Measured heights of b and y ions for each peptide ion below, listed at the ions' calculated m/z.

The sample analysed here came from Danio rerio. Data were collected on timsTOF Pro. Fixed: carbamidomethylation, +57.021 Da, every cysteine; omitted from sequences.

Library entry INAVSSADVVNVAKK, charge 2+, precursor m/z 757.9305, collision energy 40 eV
(228.134, 47) b2
(275.208, 58) y2
(299.171, 67) b3
(346.245, 28) y3
(398.240, 12) b4
(485.272, 57) b5
(559.356, 100) y5
(658.425, 12) y6
(757.493, 39) y7
(758.368, 58) b8
(857.436, 65) b9
(872.520, 12) y8
(943.557, 61) y9
(956.505, 35) b10
(1030.589, 82) y10
(1117.621, 12) y11
(1169.616, 82) b12
(1216.690, 14) y12
(1287.727, 12) y13

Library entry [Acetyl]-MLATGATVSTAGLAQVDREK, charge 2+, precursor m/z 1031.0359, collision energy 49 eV
(276.155, 27) y2
(287.142, 100) b2
(358.180, 86) b3
(432.257, 42) y3
(459.227, 49) b4
(516.249, 54) b5
(547.283, 27) y4
(587.286, 29) b6
(646.352, 17) y5
(688.333, 14) b7
(774.410, 41) y6
(787.402, 20) b8
(845.448, 14) y7
(874.434, 5) b9
(958.532, 14) y8
(1015.553, 14) y9
(1086.590, 25) y10
(1103.540, 8) b12
(1187.638, 5) y11
(1216.624, 14) b13
(1274.670, 21) y12
(1373.738, 11) y13
(1474.786, 23) y14

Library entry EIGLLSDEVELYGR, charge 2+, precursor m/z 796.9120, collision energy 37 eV
(232.140, 35) y2
(243.134, 46) b2
(300.155, 65) b3
(395.204, 75) y3
(413.239, 67) b4
(508.288, 100) y4
(526.324, 58) b5
(613.356, 10) b6
(637.330, 98) y5
(736.399, 73) y6
(857.425, 21) b8
(865.441, 37) y7
(956.494, 35) b9
(980.468, 14) y8
(1067.500, 59) y9
(1085.536, 14) b10
(1180.584, 64) y10
(1293.668, 24) y11
(1350.690, 11) y12

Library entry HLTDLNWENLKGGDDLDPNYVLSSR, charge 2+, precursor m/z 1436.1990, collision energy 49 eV
(349.183, 61) y3
(467.225, 30) b4
(580.309, 41) b5
(694.352, 14) b6
(724.399, 28) y6
(935.495, 100) y8
(1123.517, 15) b9
(1163.605, 50) y10
(1236.601, 14) b10
(1278.632, 58) y11

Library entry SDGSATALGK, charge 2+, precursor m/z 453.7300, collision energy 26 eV
(204.134, 61) y2
(260.088, 32) b3
(317.218, 100) y3
(347.120, 42) b4
(388.255, 31) y4
(418.157, 36) b5
(489.303, 47) y5
(560.340, 42) y6
(647.372, 35) y7
(703.326, 39) b8
(704.394, 59) y8
(819.421, 55) y9

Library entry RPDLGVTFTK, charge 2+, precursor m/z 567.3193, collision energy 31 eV
(248.160, 63) y2
(369.188, 45) b3
(395.229, 41) y3
(482.272, 30) b4
(496.277, 99) y4
(539.294, 85) b5
(595.345, 46) y5
(638.362, 100) b6
(652.366, 42) y6
(739.410, 15) b7
(765.451, 30) y7
(886.478, 58) b8
(977.530, 46) y9
(987.526, 30) b9

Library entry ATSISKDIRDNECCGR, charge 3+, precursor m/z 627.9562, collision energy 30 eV
(260.124, 5) b3
(373.208, 21) b4
(460.240, 11) b5
(533.711, 30) y8^2+
(544.291, 5) b10^2+
(552.202, 20) y4
(590.253, 100) y9^2+
(647.767, 27) y10^2+
(681.244, 6) y5
(703.362, 47) b7
(711.814, 28) y11^2+
(745.849, 14) b13^2+
(755.330, 90) y12^2+
(795.287, 21) y6
(811.872, 43) y13^2+
(854.375, 11) b15^2+
(855.388, 46) y14^2+
(905.912, 25) y15^2+
(910.314, 6) y7
(1066.415, 11) y8

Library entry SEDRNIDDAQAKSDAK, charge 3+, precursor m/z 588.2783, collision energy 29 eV
(409.722, 100) y8^2+
(420.209, 59) y4
(473.199, 58) b8^2+
(548.304, 47) y5
(602.253, 94) b5
(619.341, 86) y6
(715.337, 44) b6
(715.829, 59) b13^2+
(747.400, 36) y7
(773.342, 73) b14^2+
(773.876, 82) y14^2+
(808.861, 56) b15^2+
(830.364, 17) b7
(933.464, 30) y9
(945.391, 76) b8
(1016.428, 32) b9

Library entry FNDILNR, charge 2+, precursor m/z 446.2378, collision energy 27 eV
(262.119, 93) b2
(377.146, 49) b3
(402.246, 100) y3
(515.330, 96) y4
(630.357, 87) y5
(744.400, 24) y6